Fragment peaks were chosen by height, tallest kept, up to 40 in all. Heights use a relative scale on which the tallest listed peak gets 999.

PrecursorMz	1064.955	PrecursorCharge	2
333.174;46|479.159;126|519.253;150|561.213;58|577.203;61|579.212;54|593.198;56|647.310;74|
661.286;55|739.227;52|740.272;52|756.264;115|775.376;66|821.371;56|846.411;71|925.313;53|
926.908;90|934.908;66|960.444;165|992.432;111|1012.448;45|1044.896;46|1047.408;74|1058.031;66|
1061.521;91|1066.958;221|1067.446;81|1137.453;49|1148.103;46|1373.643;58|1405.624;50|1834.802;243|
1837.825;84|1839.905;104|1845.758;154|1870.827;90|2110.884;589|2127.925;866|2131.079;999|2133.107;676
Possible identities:
* MEW[Dioxidation]NYDAQVNAQQWADK - very likely
Modifications: dioxidation on W3 | Chemical formula: C92H129N25O32S | Share of listed intensity explained: 18% | Bond coverage: 10 of 16 | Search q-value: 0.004 | Source protein: Cysteine-rich secretory protein 1 (Crisp1, Q03401) | Taxon: Mus musculus | Observed mass: 2127.895 Da
Marked peaks: y3 = 333.174; b3 = 479.159; y4 = 519.253; b4 = 593.198; y5 = 647.310; b5-NH3 = 739.227; b5 = 756.264; y6 = 775.376; y7 = 846.411; b7-NH3 = 925.313; y15++ = 934.908; y8 = 960.444; y12 = 1373.643

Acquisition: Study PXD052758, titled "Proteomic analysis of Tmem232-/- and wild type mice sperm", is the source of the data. The sample under study is from Mus musculus. Recorded for this sample: material: sperm from caudal epididymis; time: 8 weeks old; multiplexed genotypes: Tmem232 knockout and wild type. Enzymatic digestion was performed using trypsin. Analysis was carried out on timsTOF Pro. Where isotope peaks gave a fragment's charge, it was converted to its singly charged m/z.